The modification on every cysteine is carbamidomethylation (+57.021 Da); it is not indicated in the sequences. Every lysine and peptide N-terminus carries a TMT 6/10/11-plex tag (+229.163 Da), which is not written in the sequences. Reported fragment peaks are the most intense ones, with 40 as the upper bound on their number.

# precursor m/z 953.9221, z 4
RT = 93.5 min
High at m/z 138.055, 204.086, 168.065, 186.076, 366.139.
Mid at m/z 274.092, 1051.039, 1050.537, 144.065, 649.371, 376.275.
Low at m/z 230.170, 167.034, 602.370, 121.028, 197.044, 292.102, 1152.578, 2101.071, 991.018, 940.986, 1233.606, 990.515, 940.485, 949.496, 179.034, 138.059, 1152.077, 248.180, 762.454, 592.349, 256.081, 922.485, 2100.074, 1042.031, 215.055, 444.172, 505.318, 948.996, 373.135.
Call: N(+1913.68)SSLCALCIGSEK picked at isotope +2
Confidence in the match: 90%
PTMs: an N-glycan of composition HexNAc4Hex5NeuAc1 on N1
Chemical formula: C146[13C]8H258N24[15N]2O79S2
Share of listed intensity explained: 89%
Ion assignments: 138.06 -> oxonium HexNAc fragment, 144.07 -> oxonium HexNAc fragment, 168.07 -> oxonium HexNAc-2H2O, 186.08 -> oxonium HexNAc-H2O, 204.09 -> oxonium HexNAc, 230.17 -> cleaved tag, 274.09 -> oxonium NeuAc-H2O, 292.10 -> oxonium NeuAc, 366.14 -> oxonium HexHexNAc, 376.28 -> y1, 505.32 -> y2, 592.35 -> y3, 649.37 -> y4, 762.45 -> y5, 922.49 -> y6, 949.00 -> Y0^2+, 949.50 -> Y0^2+ M+1, 1050.54 -> Y1^2+, 1051.04 -> Y1^2+ M+1, 1152.08 -> Y2^2+, 1152.58 -> Y2^2+ M+1, 2100.07 -> Y1, 2101.07 -> Y1 M+1

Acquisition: Source species: Mus musculus. Sample details: material: primary lung fibroblasts; tmt channels: control, hypoosmotic, hyperosmotic, low temperature, high temperature (duplicates) mixed in one run. Proteins were digested with trypsin. Instrument = Q Exactive; fragmentation = HCD.